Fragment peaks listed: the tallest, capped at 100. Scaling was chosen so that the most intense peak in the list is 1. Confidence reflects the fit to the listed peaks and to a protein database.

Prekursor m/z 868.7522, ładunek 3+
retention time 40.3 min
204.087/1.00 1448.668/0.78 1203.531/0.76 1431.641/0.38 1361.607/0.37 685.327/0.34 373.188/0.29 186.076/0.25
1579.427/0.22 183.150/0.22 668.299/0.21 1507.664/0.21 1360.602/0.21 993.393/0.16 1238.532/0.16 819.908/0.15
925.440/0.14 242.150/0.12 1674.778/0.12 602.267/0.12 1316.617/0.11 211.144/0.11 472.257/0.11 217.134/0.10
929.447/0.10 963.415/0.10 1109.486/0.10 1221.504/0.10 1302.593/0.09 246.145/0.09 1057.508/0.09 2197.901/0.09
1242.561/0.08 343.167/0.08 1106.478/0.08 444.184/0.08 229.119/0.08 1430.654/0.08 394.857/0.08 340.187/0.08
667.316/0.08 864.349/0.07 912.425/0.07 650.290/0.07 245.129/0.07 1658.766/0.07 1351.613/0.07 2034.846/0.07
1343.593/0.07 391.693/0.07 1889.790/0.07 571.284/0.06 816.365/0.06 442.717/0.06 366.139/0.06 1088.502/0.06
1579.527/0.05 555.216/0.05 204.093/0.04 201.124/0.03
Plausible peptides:
1. IQTNNNPFQVPIEEQRGDYDLN (90%)
Formula: C112H170N32O40
Explained intensity: 39%
Cleavages seen: 10 of 21
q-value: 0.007
Protein match: Transcription factor p65 (RELA, Q04206)
Location: 134-155
Taxon: Homo sapiens
Stretches of unproven order: I1-Q2, T3-N5, P7-F8, E14-D20, L21-N22
Fragment ions: 1448.668: y12, 1431.641: y12-NH3, 685.327: b6, 373.188: PFQ internal, 668.299: b6-NH3, 1238.532: y10, 242.150: b2, 472.257: PFQV internal, 929.447: b8, 963.415: y8-NH3, 1109.486: y9, 1221.504: y10-NH3, 246.145: y2, 1057.508: b9, 444.184: TNNN internal, 229.119: y2-NH3, 1430.654: y12-H2O, 340.187: PIE internal, 667.316: b6-H2O, 912.425: b8-NH3, 1658.766: y14-NH3, 1351.613: y11, 571.284: b5

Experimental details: The biological material was derived from Homo sapiens. Sample conditions: strain: U2OS; material: cells; genotype: stable HA-RelA expression; treatment: etoposide; dose: 50 µM; time: 120 min; medium: DMEM with 10% FBS; extract: anti-HA RelA immunoprecipitation, TiO2 phosphopeptide enrichment. Protein digestion was performed with trypsin. Which instrument and fragmentation? Q Exactive HF and HCD.